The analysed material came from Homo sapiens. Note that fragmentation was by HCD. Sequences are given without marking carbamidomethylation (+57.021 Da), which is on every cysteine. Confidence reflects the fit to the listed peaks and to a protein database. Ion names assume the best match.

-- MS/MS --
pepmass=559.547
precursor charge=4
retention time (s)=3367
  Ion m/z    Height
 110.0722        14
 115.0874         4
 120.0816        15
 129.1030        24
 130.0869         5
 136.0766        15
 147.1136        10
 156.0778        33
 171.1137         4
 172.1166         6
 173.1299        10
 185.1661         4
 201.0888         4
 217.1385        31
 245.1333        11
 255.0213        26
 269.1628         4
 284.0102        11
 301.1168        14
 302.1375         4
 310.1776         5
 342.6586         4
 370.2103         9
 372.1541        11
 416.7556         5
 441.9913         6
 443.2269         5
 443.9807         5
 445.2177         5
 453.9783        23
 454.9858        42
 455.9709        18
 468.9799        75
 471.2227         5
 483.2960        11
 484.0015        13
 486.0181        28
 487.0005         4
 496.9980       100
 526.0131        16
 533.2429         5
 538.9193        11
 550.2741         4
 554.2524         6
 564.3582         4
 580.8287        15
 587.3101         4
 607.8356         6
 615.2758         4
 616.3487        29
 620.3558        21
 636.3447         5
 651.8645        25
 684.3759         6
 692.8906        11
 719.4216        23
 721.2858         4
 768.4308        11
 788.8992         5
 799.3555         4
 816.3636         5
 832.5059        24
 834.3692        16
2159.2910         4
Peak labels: y1 +H at 156.0778 | y2 +L at 269.1628 | y3 +T at 370.2103 | y4 +I at 483.2960 | y5 +H at 620.3558 | y6 +V at 719.4216 | y7 +I at 832.5059 | y7++ at 416.7556 | y10++ +NDV at 580.8287 | y11++ +A at 616.3487 | y12++ +A at 651.8645 | b2 +MI at 245.1333 | b4 +AE at 445.2177 | b9 at 834.3692 | y11-NH3++ at 607.8356 | y13-NH3++ at 692.8906 | b9-H2O at 816.3636 | a2 at 217.1385 | int AND at 301.1168 | int AET at 302.1375 | int AAND at 372.1541 | immonium H at 110.0722
Peptide candidates:
1. MIAETSSGGVAANDVIVHITLH [0.99]
Chemical formula: C96H159N27O32S
Theoretical neutral mass: 2234.1365 Da
Matched intensity: 37%
Bond coverage: 13 of 21
Precursor neutral mass: 2234.159 Da